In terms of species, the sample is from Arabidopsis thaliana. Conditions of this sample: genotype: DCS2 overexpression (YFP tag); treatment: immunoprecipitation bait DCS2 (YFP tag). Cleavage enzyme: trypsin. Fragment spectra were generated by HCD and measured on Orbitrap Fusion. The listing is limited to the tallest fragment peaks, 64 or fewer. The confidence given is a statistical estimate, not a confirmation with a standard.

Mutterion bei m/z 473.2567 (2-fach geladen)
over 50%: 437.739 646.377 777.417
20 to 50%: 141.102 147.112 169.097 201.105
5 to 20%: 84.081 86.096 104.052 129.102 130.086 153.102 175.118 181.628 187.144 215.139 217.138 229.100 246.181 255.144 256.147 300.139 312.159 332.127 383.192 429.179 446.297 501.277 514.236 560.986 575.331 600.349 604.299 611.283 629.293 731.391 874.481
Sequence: APMAESLVK
Assignment confidence: 0.99
Modified residues: none; Monoisotopic mass: 944.5001 Da; Precursor mass error: -1.3 ppm; Matched intensity: 76%; Cleavages seen: 6 of 8; Order not shown by the fragments: A4-E5, S6-L7
Peaks accounted for: K-NH3 immonium 84.081, L/I immonium 86.096, M immonium 104.052, y1-H2O 129.102, y1-NH3 130.086, a2 141.102, y1 147.112, b2 169.097, int(PM-CO) 201.105, y4-NH3(2+) 215.139, int(PM) 229.100, y2 246.181, b3 300.139, int(MAE) 332.127, int(PMAE) 429.179, y8(2+) 437.739, y4 446.297, int(PMAESL) 629.293, y6 646.377, y7 777.417